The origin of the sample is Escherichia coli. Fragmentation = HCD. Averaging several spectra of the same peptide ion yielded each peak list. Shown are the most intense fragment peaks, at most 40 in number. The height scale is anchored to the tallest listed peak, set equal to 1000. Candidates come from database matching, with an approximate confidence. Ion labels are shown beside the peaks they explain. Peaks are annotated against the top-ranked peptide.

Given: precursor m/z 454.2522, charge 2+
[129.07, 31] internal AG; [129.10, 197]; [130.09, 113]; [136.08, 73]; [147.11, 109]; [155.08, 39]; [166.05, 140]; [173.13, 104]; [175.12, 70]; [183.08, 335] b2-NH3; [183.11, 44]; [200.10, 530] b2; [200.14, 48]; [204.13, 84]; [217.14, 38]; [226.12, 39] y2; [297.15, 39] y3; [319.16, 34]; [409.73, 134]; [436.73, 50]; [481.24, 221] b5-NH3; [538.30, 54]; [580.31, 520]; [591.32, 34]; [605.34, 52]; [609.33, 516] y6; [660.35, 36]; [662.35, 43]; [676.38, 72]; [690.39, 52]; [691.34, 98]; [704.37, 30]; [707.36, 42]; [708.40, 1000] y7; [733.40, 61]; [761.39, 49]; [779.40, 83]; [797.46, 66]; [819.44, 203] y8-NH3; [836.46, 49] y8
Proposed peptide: AQVAQIAGK, carrying a sodium ion in place of a proton (+21.982 Da) at an undetermined site
Reliability: 0.99
Source protein: Osmotically-inducible putative lipoprotein OsmE (osmE, P0ADB1); Location: 46-54; Organism: Escherichia coli